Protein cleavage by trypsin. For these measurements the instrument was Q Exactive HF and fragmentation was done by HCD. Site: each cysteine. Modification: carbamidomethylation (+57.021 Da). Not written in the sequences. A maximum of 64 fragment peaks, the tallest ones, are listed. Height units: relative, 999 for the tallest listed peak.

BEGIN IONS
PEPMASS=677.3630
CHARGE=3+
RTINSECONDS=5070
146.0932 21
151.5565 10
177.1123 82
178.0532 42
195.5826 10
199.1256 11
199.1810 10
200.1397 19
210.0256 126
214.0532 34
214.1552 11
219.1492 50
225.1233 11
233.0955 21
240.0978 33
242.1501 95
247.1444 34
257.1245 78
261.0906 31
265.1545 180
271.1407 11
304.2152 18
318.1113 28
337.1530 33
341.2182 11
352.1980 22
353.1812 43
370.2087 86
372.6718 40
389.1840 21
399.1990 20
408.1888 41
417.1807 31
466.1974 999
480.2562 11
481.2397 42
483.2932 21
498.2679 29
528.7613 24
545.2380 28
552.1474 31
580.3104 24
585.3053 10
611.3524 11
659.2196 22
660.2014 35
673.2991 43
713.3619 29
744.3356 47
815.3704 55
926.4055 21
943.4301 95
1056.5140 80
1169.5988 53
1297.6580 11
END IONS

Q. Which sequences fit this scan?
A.
1) MEGVQQAAQLIQQLQVFV: 99%

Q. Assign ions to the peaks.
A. 233.0955 = a2, 247.1444 = y2-H2O, 261.0906 = b2, 265.1545 = y2, 271.1407 = int(QAA), 318.1113 = b3, 341.2182 = int(LQV), 370.2087 = int(IQQ), 389.1840 = a4, 399.1990 = int(QQAA), 417.1807 = b4, 483.2932 = int(QLIQ), 498.2679 = int(QQLQ), 545.2380 = b5, 673.2991 = b6, 744.3356 = b7, 815.3704 = b8, 926.4055 = b9-NH3, 943.4301 = b9, 1056.5140 = b10, 1169.5988 = b11, 1297.6580 = b12

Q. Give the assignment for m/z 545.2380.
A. The signal at m/z 545.2380 corresponds to b5, namely the first 5 residues (MEGVQ), charge 1+.

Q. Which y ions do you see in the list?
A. y2.